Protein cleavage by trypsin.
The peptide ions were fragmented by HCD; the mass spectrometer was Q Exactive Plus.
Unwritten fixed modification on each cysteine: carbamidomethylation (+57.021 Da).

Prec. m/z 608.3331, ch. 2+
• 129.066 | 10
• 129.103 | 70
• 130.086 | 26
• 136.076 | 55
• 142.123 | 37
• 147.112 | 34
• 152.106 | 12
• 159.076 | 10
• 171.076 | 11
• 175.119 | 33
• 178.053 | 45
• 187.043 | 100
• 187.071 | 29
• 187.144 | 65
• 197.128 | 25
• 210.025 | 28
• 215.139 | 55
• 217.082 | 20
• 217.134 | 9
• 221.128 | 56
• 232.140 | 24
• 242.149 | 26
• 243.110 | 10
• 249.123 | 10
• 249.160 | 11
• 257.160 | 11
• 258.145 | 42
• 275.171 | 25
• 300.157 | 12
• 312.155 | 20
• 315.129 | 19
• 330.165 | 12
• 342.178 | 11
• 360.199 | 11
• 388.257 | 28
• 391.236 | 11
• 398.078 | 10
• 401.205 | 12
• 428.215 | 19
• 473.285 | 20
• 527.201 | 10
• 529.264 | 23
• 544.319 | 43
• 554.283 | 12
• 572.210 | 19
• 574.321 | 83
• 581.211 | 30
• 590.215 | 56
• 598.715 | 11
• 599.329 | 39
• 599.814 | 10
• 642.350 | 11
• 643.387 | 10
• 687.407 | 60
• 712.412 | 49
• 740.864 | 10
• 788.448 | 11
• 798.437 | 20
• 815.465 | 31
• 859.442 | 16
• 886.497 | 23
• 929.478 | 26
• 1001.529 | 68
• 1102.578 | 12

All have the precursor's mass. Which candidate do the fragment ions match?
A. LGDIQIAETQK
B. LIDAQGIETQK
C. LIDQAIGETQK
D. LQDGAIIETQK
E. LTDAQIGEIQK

Answer: E

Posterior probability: 99%
Peak labels:
- y1-H2O, 129.103
- y1-NH3, 130.086
- y1, 147.112
- internal-DA-CO, 159.076
- internal-DA, 187.071
- a2, 187.144
- b2-H2O, 197.128
- b2, 215.139
- internal-TD, 217.082
- internal-QI, 242.149
- y2-H2O, 257.160
- y2-NH3, 258.145
- y2, 275.171
- internal-IGE, 300.157
- b3-H2O, 312.155
- internal-DAQ, 315.129
- b3, 330.165
- y3, 388.257
- b4, 401.205
- internal-DAQI, 428.215
- b5, 529.264
- y5, 574.321
- precursor-H2O²⁺, 599.329
- precursor-NH3²⁺, 599.814
- b6, 642.350
- y6, 687.407
- y7-NH3, 798.437
- y7, 815.465
- y8, 886.497
- y9, 1001.529
- y10, 1102.578